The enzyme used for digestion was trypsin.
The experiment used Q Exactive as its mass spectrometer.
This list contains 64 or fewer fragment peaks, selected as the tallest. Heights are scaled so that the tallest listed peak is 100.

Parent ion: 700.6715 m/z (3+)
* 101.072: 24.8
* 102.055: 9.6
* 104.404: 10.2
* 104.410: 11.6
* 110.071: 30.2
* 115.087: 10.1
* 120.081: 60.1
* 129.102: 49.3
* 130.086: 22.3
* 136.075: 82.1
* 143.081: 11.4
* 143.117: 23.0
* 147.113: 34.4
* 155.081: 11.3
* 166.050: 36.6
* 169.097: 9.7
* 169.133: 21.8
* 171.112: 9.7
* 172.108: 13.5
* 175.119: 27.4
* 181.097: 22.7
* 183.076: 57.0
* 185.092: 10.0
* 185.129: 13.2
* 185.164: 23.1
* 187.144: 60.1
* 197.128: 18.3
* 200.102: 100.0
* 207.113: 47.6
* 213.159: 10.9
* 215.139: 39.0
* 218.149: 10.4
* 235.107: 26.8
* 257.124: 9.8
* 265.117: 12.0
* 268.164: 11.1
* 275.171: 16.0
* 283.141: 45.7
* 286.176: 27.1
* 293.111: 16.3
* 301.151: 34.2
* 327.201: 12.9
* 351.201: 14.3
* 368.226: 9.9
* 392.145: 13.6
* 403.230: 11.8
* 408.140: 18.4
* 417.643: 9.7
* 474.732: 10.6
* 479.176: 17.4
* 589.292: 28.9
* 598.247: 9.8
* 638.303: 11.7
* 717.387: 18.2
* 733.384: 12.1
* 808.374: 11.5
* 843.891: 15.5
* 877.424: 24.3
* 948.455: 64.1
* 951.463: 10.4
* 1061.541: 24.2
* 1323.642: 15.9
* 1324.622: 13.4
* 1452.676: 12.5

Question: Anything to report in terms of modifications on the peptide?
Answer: Yes, this peptide has carbamidomethylation on C12.

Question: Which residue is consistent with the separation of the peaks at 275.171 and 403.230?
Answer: Measured gap 128.059 versus residue mass 128.059: a match to glutamine (Q).

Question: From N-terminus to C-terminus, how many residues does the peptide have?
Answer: 19 amino acid residues.

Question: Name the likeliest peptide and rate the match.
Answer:
  AQTIAYEDFIAC(cam)KGEQGAK: 99%

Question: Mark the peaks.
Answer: Q immonium = 101.072, E immonium = 102.055, F immonium = 120.081, y1-H2O = 129.102, y1-NH3 = 130.086, Y immonium = 136.075, y1 = 147.113, a2 = 172.108, b2-NH3 = 183.076, internal-IA = 185.129, internal-TI-CO = 187.144, internal-TI-H2O = 197.128, b2 = 200.102, internal-AY-CO = 207.113, internal-TI = 215.139, y2 = 218.149, internal-AY = 235.107, internal-QGA = 257.124, internal-YE-CO = 265.117, internal-TIA-H2O = 268.164, y3 = 275.171, b3-H2O = 283.141, internal-TIA = 286.176, internal-YE = 293.111, b3 = 301.151, internal-EDF = 392.145, y4 = 403.230, internal-YED = 408.140, y9^2 = 474.732, internal-AYED = 479.176, y6 = 589.292, y7 = 717.387, y14^2 = 808.374, y15^2 = 843.891, y8 = 877.424, y9 = 948.455, y10 = 1061.541, y12 = 1323.642, y13 = 1452.676

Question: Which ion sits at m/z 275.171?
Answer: The annotation at m/z 275.171 is y3, which stands for the last 3 residues (GAK), charge 1+.

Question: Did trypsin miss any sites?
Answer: 1, C-terminal to K13.